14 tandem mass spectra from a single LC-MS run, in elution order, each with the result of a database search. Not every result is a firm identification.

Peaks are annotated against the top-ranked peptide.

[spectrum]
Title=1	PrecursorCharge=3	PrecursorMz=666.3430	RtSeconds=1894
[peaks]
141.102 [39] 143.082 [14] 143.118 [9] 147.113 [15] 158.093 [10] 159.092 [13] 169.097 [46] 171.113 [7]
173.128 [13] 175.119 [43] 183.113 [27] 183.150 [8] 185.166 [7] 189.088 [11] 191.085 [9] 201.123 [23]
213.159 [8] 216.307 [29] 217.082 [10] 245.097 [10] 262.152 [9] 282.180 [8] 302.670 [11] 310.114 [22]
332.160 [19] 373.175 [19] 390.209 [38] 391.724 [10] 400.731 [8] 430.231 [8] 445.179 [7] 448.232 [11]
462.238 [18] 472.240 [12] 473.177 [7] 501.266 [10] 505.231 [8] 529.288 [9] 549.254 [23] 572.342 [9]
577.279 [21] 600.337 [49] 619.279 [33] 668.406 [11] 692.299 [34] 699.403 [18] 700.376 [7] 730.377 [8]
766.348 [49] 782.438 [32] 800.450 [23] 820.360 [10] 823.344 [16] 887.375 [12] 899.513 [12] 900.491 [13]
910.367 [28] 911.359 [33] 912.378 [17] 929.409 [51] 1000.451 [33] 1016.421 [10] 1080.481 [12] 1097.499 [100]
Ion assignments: 175.119: y1, 390.209: y3, 505.231: y4, 619.279: y5, 766.348: y6, 929.409: y7, 1000.451: y8, 1097.499: y9, 549.254: y9++, 430.231: b4, 501.266: b5, 600.337: b6, 699.403: b7, 800.450: b8, 400.731: b8++, 899.513: b9, 158.093: y1-NH3, 912.378: y7-NH3, 1080.481: y9-NH3, 782.438: b8-H2O, 391.724: b8-H2O++, 572.342: a6, 141.102: int(PA-CO), 143.118: int(AV-CO), 169.097: int(PA), 171.113: int(AV), 173.128: int(VT-CO), 183.113: int(VT-H2O), 201.123: int(VT), 332.160: int(PAY)
Best candidate: KVSDAVVTVPAYFNDSQR via the M+1 peak, probability 99%
Backbone bonds with an ion: 13 of 17; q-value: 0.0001; Order not fixed by the main ion series: K1-D4, S16-Q17

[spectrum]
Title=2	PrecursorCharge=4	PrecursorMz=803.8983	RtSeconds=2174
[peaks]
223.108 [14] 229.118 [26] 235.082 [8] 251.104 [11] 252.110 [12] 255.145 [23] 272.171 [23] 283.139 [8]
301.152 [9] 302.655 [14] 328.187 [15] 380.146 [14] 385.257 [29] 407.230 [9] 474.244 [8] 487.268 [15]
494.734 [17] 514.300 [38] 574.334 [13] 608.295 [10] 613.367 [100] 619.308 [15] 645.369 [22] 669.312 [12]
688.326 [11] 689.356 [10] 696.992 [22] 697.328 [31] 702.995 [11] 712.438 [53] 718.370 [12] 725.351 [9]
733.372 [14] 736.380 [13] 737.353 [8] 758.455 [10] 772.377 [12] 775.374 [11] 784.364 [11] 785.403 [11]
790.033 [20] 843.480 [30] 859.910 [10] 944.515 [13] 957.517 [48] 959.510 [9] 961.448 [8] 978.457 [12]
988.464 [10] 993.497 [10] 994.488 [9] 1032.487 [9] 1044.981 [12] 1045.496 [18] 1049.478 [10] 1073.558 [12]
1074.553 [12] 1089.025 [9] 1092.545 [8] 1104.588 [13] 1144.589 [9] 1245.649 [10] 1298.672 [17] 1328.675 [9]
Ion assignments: 272.171: y2, 385.257: y3, 514.300: y4, 613.367: y5, 712.438: y6, 843.480: y7, 957.517: y8, 1104.588: y9, 736.380: b7, 988.464: b9, 494.734: b9++, 608.295: b11++, 1328.675: b12, 733.372: b13++, 669.312: b18+++, 702.995: b19+++, 790.033: b21+++, 255.145: y2-NH3, 474.244: b5-H2O, 718.370: b7-H2O, 1044.981: b19-H2O++, 229.118: int(DI), 328.187: int(VVE)
Best candidate: HGPISPFHDINLHHDSSNTFNMVVEIPR via the M+2 peak, probability 98%
Backbone bonds with an ion: 14 of 27; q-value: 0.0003; Order not fixed by the main ion series: H1-F7, H8-D9, I10-N11, H14-N18, P27-R28

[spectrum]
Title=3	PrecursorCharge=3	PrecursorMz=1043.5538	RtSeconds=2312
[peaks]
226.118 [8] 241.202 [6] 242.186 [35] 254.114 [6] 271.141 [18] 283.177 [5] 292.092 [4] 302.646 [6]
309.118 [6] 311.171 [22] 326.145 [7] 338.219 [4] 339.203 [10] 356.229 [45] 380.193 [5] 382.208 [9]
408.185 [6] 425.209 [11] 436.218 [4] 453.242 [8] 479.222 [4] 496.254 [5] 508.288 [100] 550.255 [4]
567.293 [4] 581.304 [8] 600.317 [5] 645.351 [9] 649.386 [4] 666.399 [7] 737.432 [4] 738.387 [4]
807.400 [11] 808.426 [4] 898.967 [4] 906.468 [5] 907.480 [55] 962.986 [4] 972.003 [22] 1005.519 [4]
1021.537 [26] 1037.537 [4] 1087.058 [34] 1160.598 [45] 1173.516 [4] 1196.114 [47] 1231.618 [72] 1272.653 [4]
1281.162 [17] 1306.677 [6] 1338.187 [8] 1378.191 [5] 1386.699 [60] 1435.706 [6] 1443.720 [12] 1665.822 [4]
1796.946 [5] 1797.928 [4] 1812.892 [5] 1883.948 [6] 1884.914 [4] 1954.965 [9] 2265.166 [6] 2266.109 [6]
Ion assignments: 508.288: y4, 807.400: y7, 906.468: y8, 645.351: y12++, 738.387: y14++, 907.480: y17++, 972.003: y18++, 1021.537: y19++, 1087.058: y20++, 1160.598: y21++, 1196.114: y22++, 1231.618: y23++, 1281.162: y24++, 1338.187: y25++, 1386.699: y26++, 1443.720: y27++, 1005.519: y28+++, 242.186: b2, 356.229: b3, 666.399: b6, 737.432: b7, 898.967: y17-NH3++, 1378.191: y26-NH3++, 338.219: b3-H2O, 339.203: b3-NH3, 1037.537: p-NH3+++, 311.171: int(PNV), 326.145: int(NPN), 382.208: int(PNVA), 600.317: int(PNVAAF)
Best candidate: LKNPNVAAFMVEPIQGEAGVRVPSDGYLR via the M+1 peak, probability 99%
Backbone bonds with an ion: 17 of 28; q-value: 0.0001; Order not fixed by the main ion series: P13-Q15, G16-E17, A18-R21, P23-D25, G26-R29

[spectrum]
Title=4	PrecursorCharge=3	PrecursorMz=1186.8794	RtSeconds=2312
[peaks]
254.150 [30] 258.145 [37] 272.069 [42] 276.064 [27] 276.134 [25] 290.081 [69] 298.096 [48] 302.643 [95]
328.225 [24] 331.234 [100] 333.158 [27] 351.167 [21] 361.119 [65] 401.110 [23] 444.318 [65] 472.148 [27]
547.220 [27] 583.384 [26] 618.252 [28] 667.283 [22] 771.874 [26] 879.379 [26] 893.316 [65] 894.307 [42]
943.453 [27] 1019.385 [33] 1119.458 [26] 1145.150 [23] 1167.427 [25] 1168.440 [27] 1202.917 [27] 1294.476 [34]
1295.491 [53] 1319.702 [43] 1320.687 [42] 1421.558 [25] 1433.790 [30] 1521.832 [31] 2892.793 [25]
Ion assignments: 331.234: y3, 444.318: y4, 1319.702: y15, 258.145: b2, 547.220: b4, 618.252: b5, 893.316: b7, 1294.476: b10, 328.225: int(TLL), 333.158: int(QGF), 361.119: int(C[+57.0215]EA)
Best candidate: KEC[+57.0215]EAC[+57.0215]DC[+57.0215]LQGFQLC[+57.0215]HSLGGGTGSGMGTLLIAK via the M+3 peak, probability 45% or KEC[+57.0215]EAC[+57.0215]DC[+57.0215]LQGFQ[+0.9840]LC[+57.0215]HSLGGGTGSGMGTLLIAK via the M+2 peak, probability 25% or KEC[+57.0215]EAC[+57.0215]DC[+57.0215]LQ[+0.9840]GFQLC[+57.0215]HSLGGGTGSGMGTLLIAK via the M+2 peak, probability 20%
The 1 Da shift has two readings: isotope or deamidation.

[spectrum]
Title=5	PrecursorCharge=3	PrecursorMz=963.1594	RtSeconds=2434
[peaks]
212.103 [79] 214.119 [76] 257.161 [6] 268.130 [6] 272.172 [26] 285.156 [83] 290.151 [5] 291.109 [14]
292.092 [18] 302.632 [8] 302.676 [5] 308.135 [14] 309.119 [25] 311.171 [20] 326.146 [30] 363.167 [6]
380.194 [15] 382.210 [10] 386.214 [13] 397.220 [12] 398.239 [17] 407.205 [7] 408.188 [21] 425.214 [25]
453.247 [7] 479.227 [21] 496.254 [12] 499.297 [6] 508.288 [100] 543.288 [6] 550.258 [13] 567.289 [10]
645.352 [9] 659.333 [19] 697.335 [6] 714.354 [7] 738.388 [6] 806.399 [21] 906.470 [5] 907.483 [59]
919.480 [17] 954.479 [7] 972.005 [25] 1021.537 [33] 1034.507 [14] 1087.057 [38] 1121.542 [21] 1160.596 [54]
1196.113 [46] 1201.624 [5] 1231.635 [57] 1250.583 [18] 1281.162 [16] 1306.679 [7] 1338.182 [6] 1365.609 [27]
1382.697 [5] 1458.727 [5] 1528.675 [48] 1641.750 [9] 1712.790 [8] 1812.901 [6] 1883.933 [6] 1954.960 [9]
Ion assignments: 508.288: y4, 906.470: y8, 645.352: y12++, 738.388: y14++, 907.483: y17++, 972.005: y18++, 1021.537: y19++, 1087.057: y20++, 1160.596: y21++, 1196.113: y22++, 1231.635: y23++, 1281.162: y24++, 1338.182: y25++, 212.103: b2, 326.146: b3, 425.214: b4, 496.254: b5, 567.289: b6, 714.354: b7, 1201.624: y11-NH3, 1458.727: y14-NH3, 308.135: b3-H2O, 309.119: b3-NH3, 407.205: b4-H2O, 408.188: b4-NH3, 479.227: b5-NH3, 550.258: b6-NH3, 697.335: b7-NH3, 397.220: a4, 214.119: int(NV), 285.156: int(NVA), 290.151: int(AAF), 311.171: int(PNV), 382.210: int(PNVA), 453.247: int(PNVAA)
Best candidate: NPNVAAFMVEPIQGEAGVRVPSDGYLR via the M+1 peak, probability 99%
Backbone bonds with an ion: 13 of 26; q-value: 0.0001; Order not fixed by the main ion series: N1-P2, P11-Q13, G14-E15, A16-R19, V20-D23, G24-R27

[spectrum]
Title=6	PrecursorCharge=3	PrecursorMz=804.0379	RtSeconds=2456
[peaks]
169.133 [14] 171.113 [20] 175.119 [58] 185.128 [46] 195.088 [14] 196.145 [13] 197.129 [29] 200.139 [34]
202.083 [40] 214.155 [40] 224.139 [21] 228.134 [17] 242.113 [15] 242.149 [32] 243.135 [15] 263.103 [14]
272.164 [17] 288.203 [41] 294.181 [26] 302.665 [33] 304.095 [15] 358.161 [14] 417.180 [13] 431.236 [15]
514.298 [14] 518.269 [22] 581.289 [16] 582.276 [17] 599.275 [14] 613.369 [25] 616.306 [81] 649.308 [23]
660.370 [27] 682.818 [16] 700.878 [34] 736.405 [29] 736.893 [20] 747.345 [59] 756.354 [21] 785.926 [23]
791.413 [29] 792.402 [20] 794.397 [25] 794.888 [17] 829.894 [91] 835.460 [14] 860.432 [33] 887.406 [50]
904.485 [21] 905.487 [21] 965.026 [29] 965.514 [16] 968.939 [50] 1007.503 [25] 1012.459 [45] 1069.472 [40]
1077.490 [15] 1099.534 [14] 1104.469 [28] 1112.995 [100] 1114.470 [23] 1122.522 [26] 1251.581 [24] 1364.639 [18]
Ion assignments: 175.119: y1, 431.236: y4, 518.269: y5, 649.308: y6, 1077.490: y10, 1364.639: y12, 682.818: y12++, 756.354: y13++, 829.894: y14++, 887.406: y15++, 968.939: y16++, 1012.459: y17++, 1069.472: y18++, 1112.995: y19++, 185.128: b2, 272.164: b3, 747.345: y13-H2O++, 1104.469: y19-NH3++
Best candidate: ALSNSYDFFMRGEEIMSGAQR via the M+1 peak, probability 99%
Backbone bonds with an ion: 13 of 20; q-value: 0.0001; Order not fixed by the main ion series: A1-L2, M10-R11, G12-I15, G18-Q20

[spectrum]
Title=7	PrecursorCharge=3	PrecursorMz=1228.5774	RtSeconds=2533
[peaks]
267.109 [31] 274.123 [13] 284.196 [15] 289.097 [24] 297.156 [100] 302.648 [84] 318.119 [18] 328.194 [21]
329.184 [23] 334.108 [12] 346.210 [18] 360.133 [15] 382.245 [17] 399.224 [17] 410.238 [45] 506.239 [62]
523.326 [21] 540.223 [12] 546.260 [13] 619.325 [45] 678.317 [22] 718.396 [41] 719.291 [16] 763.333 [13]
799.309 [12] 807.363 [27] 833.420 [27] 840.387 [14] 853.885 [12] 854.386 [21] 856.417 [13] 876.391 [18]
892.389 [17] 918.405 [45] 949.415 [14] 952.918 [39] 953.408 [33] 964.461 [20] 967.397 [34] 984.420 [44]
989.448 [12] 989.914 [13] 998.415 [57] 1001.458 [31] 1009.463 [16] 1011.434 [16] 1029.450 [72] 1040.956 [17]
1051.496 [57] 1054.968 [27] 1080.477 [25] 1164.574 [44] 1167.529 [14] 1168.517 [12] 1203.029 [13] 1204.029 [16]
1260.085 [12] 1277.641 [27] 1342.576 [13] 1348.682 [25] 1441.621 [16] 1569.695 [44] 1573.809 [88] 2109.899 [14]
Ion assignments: 346.210: y3, 506.239: y4, 619.325: y5, 718.396: y6, 833.420: y7, 964.461: y8, 1051.496: y9, 1164.574: y10, 1277.641: y11, 1348.682: y12, 1573.809: y14, 284.196: b3, 399.224: b4, 763.333: b7, 892.389: b8, 1029.450: b9, 1342.576: b12, 1441.621: b13, 1569.695: b14, 853.885: b15++, 918.405: b16++, 998.415: b17++, 1054.968: b18++, 1167.529: b20++, 1203.029: b21++, 329.184: y3-NH3, 1011.434: b9-H2O, 989.914: b17-NH3++, 1001.458: a9, 267.109: int(EH), 274.123: int(C[+57.0215]I), 289.097: int(C[+57.0215]Q), 297.156: int(PQA), 334.108: int(SMD), 360.133: int(C[+57.0215]QA), 410.238: int(IPQA), 523.326: int(PQAIL), 540.223: int(HEC[+57.0215]I), 678.317: int(PSEVQH), 854.386: b15++ iso1
Best candidate: AIVDC[+57.0215]GFEHPSEVQHEC[+57.0215]IPQAILSMDVLC[+57.0215]QAK via the M+2 peak, probability 99%
Backbone bonds with an ion: 22 of 31; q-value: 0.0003; Order not fixed by the main ion series: A1-V3, C5-F7, P10-E12, P19-Q20, Q30-K32

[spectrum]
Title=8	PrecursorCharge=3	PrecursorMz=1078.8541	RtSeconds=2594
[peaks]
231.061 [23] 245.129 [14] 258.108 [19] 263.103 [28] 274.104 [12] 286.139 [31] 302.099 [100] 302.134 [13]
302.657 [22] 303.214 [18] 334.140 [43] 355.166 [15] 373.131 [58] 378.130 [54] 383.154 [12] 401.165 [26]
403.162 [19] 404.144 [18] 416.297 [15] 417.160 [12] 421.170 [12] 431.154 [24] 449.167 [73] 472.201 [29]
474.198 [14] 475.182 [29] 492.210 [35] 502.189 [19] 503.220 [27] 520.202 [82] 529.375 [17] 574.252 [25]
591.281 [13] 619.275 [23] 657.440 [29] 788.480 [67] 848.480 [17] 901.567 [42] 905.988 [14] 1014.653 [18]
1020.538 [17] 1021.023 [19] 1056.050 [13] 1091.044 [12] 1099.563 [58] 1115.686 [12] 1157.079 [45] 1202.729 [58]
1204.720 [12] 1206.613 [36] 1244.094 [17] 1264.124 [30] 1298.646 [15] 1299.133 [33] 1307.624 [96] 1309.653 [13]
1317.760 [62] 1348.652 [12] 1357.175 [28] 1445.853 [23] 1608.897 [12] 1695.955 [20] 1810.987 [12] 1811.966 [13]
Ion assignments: nothing assigned
Best candidate: none found

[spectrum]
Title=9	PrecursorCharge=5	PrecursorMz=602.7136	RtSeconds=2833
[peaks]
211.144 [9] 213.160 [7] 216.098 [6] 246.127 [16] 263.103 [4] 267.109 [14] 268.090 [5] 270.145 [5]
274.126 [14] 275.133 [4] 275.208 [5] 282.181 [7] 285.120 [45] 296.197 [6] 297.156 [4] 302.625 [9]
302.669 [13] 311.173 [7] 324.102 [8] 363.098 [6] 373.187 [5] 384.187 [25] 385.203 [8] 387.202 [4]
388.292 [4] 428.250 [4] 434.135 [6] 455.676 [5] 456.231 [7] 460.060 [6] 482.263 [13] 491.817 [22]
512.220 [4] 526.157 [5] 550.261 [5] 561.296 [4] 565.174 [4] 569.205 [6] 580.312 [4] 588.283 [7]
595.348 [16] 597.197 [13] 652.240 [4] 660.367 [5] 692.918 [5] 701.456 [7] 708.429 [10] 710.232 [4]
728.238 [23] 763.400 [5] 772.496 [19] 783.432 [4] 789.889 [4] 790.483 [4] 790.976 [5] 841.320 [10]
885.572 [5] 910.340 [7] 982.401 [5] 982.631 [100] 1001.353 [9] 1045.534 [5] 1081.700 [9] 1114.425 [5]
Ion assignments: 275.208: y2, 388.292: y3, 701.456: y6, 772.496: y7, 885.572: y8, 982.631: y9, 491.817: y9++, 1081.700: y10, 790.483: y15++, 324.102: b2, 526.157: b4, 597.197: b5, 728.238: b6, 841.320: b7, 1001.353: b8, 1114.425: b9, 710.232: b6-H2O, 569.205: a5, 211.144: int(PI), 213.160: int(IV), 216.098: int(TN), 282.181: int(PIA), 311.173: int(NPV), 363.098: int(C[+57.0215]SD), 428.250: int(IVTN), 434.135: int(C[+57.0215]SDA), 482.263: int(PIAAE), 595.348: int(PIAAEI)
Best candidate: YC[+57.0215]SDAMIC[+57.0215]IVTNPVNSTVPIAAEILKK via the M+2 peak, probability 95%
Backbone bonds with an ion: 15 of 26; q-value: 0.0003; Order not fixed by the main ion series: Y1-C2, S3-D4, V10-N12, P13-T17, A22-I24

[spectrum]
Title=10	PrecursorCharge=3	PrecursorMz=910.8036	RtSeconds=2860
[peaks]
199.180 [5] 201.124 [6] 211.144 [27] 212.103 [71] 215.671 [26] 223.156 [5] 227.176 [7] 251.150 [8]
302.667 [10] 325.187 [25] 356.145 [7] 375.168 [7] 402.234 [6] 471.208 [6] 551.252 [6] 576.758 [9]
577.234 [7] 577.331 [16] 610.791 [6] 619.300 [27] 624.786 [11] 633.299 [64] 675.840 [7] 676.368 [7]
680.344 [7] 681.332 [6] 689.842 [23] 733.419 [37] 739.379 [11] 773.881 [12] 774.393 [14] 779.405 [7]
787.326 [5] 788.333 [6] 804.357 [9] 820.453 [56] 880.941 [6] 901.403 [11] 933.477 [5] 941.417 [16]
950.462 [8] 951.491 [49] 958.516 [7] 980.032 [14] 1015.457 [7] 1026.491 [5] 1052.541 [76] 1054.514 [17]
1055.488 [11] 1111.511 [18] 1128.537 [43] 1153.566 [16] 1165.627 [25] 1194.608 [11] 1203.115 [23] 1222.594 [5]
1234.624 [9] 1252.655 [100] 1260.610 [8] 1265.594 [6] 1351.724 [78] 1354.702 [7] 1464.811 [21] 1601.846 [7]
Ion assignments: 577.331: y5, 733.419: y7, 820.453: y8, 951.491: y9, 1052.541: y10, 1165.627: y11, 1252.655: y12, 1351.724: y13, 676.368: y13++, 1464.811: y14, 1203.115: y22++, 211.144: b2, 325.187: b3, 901.403: b8, 1128.537: b10, 1265.594: b11, 633.299: b11++, 689.842: b12++, 739.379: b13++, 933.477: y9-H2O, 1194.608: y22-NH3++, 681.332: b6-H2O, 1111.511: b10-NH3, 624.786: b11-NH3++, 773.881: b14-H2O++, 880.941: b16-H2O++, 201.124: int(SL), 212.103: int(PN), 223.156: int(HL-CO), 251.150: int(HL), 375.168: int(PNY)
Best candidate: LPNPNYSDLNHLVSLTMSGVTTSLR via the M+1 peak, probability 98%
Backbone bonds with an ion: 13 of 24; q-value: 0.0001; Order not fixed by the main ion series: L1-P2, P4-D8, L9-N10, G19-V20, T21-R25

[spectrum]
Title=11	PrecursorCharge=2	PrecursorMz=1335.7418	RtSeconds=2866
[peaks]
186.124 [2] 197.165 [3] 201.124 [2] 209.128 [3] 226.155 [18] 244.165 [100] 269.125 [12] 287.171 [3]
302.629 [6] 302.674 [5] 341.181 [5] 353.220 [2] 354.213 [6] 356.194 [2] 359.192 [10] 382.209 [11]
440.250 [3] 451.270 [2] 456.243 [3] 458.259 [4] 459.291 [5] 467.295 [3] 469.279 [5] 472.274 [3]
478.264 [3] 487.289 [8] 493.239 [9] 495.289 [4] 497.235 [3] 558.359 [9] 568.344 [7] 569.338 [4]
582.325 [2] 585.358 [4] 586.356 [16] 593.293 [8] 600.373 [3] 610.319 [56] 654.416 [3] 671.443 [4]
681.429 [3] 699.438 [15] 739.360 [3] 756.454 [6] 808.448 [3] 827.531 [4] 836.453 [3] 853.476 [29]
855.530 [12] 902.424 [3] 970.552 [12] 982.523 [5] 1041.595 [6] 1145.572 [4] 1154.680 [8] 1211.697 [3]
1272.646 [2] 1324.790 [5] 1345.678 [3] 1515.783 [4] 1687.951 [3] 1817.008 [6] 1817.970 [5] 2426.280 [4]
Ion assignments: 244.165: y2, 359.192: y3, 472.274: y4, 585.358: y5, 853.476: y8, 982.523: y9, 1145.572: y10, 1345.678: y12, 1515.783: y14, 186.124: b2, 287.171: b3, 487.289: b5, 586.356: b6, 699.438: b7, 756.454: b8, 855.530: b9, 970.552: b10, 1041.595: b11, 1154.680: b12, 1211.697: b13, 1324.790: b14, 1687.951: b17, 1817.008: b18, 2426.280: b24, 226.155: y2-H2O, 341.181: y3-H2O, 836.453: y8-NH3, 356.194: b4-H2O, 469.279: b5-H2O, 568.344: b6-H2O, 569.338: b6-NH3, 681.429: b7-H2O, 459.291: a5, 558.359: a6, 671.443: a7, 827.531: a9, 201.124: int(SL), 269.125: int(PGN), 382.209: int(PGNL), 456.243: int(NLLD), 495.289: int(PGNLL), 610.319: int(PGNLLD)
Best candidate: KGTSLVLGVDALGLSIYEPGNLLDPK via the M+1 peak, probability 99%
Backbone bonds with an ion: 19 of 25; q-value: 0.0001; Order not fixed by the main ion series: K1-G2, S4-L5, S15-I16, P19-N21, P25-K26

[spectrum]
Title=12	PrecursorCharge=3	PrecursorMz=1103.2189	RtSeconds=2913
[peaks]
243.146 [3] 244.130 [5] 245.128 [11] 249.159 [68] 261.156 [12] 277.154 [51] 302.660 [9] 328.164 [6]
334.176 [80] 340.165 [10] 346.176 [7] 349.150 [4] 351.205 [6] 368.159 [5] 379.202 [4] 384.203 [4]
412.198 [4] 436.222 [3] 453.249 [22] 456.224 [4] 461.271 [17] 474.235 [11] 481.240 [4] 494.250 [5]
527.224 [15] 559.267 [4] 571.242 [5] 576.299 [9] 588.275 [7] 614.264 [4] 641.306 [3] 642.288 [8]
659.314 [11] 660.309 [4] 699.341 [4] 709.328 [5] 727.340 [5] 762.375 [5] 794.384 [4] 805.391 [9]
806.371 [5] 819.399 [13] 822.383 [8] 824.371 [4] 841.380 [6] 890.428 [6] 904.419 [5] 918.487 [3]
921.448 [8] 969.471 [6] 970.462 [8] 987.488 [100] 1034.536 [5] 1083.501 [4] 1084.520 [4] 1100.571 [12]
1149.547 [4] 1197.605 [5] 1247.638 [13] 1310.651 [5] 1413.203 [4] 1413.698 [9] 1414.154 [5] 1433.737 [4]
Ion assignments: 261.156: y2, 461.271: y4, 576.299: y5, 762.375: y6, 819.399: y7, 890.428: y8, 987.488: y9, 494.250: y9++, 1100.571: y10, 1247.638: y11, 1433.737: y13, 1413.698: y25++, 277.154: b2, 334.176: b3, 481.240: b4, 243.146: y2-H2O, 244.130: y2-NH3, 559.267: y5-NH3, 969.471: y9-H2O, 970.462: y9-NH3, 249.159: a2, 453.249: a4, 245.128: int(FP), 328.164: int(PFT-H2O), 346.176: int(PFT), 368.159: int(YGF), 412.198: int(PAGW), 474.235: int(PFTQ), 527.224: int(PAGWD)
Best candidate: IYGFPFTQN[+0.9840]AYVIDKDSVFIPAGWDSLNK via the M+1 peak, probability 70% or IYGFPFTQ[+0.9840]NAYVIDKDSVFIPAGWDSLNK via the M+1 peak, probability 15%

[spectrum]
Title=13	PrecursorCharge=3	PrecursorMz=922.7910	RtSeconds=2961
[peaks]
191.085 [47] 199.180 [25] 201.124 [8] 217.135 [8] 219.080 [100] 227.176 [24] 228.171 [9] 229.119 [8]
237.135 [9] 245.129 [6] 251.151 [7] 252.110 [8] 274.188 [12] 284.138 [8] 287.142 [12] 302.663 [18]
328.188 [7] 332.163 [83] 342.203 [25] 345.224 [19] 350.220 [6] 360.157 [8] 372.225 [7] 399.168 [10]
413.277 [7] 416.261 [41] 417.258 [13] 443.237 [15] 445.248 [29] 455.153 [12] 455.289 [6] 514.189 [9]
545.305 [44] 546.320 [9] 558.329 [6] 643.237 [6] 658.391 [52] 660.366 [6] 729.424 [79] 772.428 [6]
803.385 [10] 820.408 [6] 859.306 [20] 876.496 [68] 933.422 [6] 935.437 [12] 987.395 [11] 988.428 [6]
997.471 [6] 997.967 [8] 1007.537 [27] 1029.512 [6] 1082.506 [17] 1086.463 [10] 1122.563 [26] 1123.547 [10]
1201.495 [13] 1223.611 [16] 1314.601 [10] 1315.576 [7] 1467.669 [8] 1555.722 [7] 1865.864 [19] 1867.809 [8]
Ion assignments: 274.188: y2, 345.224: y3, 416.261: y4, 545.305: y5, 658.391: y6, 729.424: y7, 876.496: y8, 1007.537: y9, 1122.563: y10, 1223.611: y11, 1467.669: y13, 933.422: y16++, 997.471: y17++, 219.080: b2, 332.163: b3, 445.248: b4, 558.329: b5, 772.428: b7, 191.085: a2, 199.180: int(II-CO), 201.124: int(LD-CO), 227.176: int(II), 228.171: int(VK), 229.119: int(LD), 284.138: int(PW), 328.188: int(LDV), 342.203: int(ILD), 399.168: int(PWD), 455.289: int(IILD), 643.237: int(PWDDE), 997.967: y17++ iso1
Best candidate: SMIILDVKPWDDETDMFALEAAVR via the M+1 peak, probability 99%
Backbone bonds with an ion: 17 of 23; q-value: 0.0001; Order not fixed by the main ion series: S1-M2, D6-V7, P9-D11, D12-E13, V23-R24

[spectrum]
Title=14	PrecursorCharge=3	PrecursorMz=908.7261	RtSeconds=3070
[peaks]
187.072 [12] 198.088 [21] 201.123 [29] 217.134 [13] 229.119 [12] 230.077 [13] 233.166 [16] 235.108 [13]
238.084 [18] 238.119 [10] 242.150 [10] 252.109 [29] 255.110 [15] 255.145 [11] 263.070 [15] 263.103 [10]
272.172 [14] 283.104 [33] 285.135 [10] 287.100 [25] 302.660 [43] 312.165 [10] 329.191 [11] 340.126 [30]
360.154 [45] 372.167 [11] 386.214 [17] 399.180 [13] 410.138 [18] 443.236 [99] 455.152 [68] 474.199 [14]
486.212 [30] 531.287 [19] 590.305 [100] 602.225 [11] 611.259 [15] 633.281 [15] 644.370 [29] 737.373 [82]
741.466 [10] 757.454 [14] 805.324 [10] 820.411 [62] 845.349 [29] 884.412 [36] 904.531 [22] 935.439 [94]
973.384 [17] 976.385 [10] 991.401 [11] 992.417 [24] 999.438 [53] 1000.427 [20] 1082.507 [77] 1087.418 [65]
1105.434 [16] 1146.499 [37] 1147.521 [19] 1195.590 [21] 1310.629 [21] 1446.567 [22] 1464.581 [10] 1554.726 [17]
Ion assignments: 272.172: y2, 329.191: y3, 386.214: y4, 443.236: y5, 590.305: y6, 737.373: y7, 884.412: y8, 999.438: y9, 1146.499: y10, 187.072: b2, 991.401: b10, 1105.434: b11, 1464.581: b14, 255.145: y2-NH3, 312.165: y3-NH3, 820.411: y8-CH4SO, 935.439: y9-CH4SO, 1082.507: y10-CH4SO, 1195.590: y11-CH4SO, 283.104: b4-H2O, 340.126: b5-H2O, 455.152: b6-H2O, 602.225: b7-H2O, 973.384: b10-H2O, 1087.418: b11-H2O, 1446.567: b14-H2O, 201.123: int(DI-CO), 229.119: int(DI), 230.077: int(GGD), 235.108: int(FS), 252.109: int(HN), 263.070: int(DM[+15.9949]), 263.103: int(DF), 285.135: int(FH), 287.100: int(GGGD), 360.154: int(PFD), 372.167: int(SFH), 399.180: int(FHN), 410.138: int(FDM[+15.9949]), 474.199: int(NPFD), 486.212: int(SFHN)
Best candidate: EGGGGDFSFHNPFDIFDM[+15.9949]FFGGGPR via the M+1 peak, probability 99%
Backbone bonds with an ion: 13 of 24; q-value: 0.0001; Order not fixed by the main ion series: E1-G2, G3-H10, P12-D14, P24-R25

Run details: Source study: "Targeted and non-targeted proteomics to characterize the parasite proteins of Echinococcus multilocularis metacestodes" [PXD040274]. The sample was prepared from Echinococcus multilocularis. The study characterises the proteome of in vitro grown Echinococcus multilocularis metacestodes, comparing vesicle tissue, vesicle fluid and conditioned culture medium, plus vesicle fluid from infected mice, and uses targeted proteomics to follow uptake of HA-tagged antigen B subunits. Conditions of this sample: material: metacestode vesicle tissue; method: nanoLC C18, Q Exactive, data-dependent label-free. Cleaved with trypsin. Spectra were acquired by HCD fragmentation.